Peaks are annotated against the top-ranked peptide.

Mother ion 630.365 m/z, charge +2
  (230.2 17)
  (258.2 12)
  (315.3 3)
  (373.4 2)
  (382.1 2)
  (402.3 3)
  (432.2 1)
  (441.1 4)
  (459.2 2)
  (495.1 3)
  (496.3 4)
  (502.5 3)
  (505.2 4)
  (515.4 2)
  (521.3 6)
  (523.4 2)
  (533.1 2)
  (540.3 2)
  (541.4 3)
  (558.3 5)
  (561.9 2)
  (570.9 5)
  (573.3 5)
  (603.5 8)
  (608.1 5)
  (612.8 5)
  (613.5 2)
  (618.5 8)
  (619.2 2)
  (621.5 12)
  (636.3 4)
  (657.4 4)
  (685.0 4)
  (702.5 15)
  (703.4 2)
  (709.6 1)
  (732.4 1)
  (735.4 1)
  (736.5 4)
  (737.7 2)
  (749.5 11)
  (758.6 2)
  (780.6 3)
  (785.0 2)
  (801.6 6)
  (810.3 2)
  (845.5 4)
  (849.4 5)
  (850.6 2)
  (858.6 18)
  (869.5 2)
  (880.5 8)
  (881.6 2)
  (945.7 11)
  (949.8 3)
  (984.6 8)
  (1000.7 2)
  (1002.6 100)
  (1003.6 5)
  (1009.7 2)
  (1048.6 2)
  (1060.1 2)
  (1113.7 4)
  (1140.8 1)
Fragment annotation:
373.4,y3
502.5,y4
603.5,y5
702.5,y6
801.6,y7
858.6,y8
945.7,y9
1002.6,y10
258.2,b2
315.3,b3
402.3,b4
558.3,b6
657.4,b7
1000.7,b10
1113.7,b11
984.6,y10-18
540.3,b6-18
869.5,b9-18
230.2,a2
621.5,precursor-18^2
703.4,y6 isotope
1003.6,y10 isotope
Top candidate: [+57.0215]-TVGSGVVTEIIK (60%)
Precursor neutral mass: 1258.715 Da

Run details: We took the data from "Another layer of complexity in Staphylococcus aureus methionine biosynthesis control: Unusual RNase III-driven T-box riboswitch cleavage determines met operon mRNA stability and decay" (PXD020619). Sample: Staphylococcus aureus subsp. aureus str. Newman. Sample details: strain: Newman; material: cells; medium: chemically defined medium without methionine; treatment: methionine addition after methionine deprivation; dose: 10 mM methionine; time: 60 min after methionine addition; method: Orbitrap Elite, label-free. Digestion of the proteins employed trypsin. Fragmentation | CID. Fragment masses are of low resolution, good to about 0.5 m/z.